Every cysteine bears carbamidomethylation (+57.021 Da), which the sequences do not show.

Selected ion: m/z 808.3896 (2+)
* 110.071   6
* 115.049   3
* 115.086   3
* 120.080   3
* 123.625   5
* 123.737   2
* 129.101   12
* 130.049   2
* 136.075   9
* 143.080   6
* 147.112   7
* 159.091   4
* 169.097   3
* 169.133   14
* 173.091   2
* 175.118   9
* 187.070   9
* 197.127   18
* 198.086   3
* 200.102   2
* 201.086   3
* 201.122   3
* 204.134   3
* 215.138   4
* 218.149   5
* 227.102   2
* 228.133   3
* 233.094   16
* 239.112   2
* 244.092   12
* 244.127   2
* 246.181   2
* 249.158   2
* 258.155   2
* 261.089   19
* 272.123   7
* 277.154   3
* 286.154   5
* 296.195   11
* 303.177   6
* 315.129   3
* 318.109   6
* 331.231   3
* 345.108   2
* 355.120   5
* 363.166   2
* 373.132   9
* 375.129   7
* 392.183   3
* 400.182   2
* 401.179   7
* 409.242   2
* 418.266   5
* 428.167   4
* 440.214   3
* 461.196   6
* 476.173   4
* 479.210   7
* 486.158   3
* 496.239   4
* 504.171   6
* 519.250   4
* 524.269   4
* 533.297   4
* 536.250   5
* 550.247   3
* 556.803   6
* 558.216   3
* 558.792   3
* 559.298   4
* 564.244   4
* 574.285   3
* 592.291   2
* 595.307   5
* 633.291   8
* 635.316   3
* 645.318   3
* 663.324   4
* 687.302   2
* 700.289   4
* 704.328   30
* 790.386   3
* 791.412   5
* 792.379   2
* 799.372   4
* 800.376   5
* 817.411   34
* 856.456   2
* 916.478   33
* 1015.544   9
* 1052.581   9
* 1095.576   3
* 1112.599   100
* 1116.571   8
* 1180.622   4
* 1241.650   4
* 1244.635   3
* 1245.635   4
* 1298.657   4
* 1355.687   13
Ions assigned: 175.12 is y1 +R, 303.18 is y3 +GA, 519.25 is y5 +SE, 633.29 is y6 +N, 704.33 is y7 +A, 817.41 is y8 +I, 916.48 is y9 +V, 1015.54 is y10 +V, 1112.60 is y11 +P, 556.80 is y11++, 1241.65 is y12 +E, 1298.66 is y13 +G, 1355.69 is y14 +G, 261.09 is b2 +ME, 318.11 is b3 +G, 375.13 is b4 +G, 504.17 is b5 +E, 700.29 is b7 +PV, 799.37 is b8 +V, 286.15 is y3-NH3, 687.30 is y7-NH3, 800.38 is y8-NH3, 1095.58 is y11-NH3, 486.16 is b5-H2O, 233.09 is a2, 115.05 is int. GG, 169.13 is int. PV-CO, 187.07 is int. EG, 197.13 is int. PV, 227.10 is int. EP, 244.09 is int. EGG, 296.20 is int. PVV, 373.13 is int. EGGE
Best candidate: MEGGEPVVIANSEGAR (confident)
Elemental formula: C66H110N20O25S
Monoisotopic mass: 1614.7672 Da
Precursor error: -1.6 ppm
Intensity explained: 61%
Bonds covered: 12 of 15
Neutral mass: 1614.765 Da

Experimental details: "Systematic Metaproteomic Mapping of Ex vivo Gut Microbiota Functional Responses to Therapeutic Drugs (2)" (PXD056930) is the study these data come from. Recorded for this sample: organism: human gut metagenome; material: feces (ex vivo cultured gut microbiota). Digestion protease: trypsin. How were the spectra acquired? On Orbitrap Exploris 480, using HCD.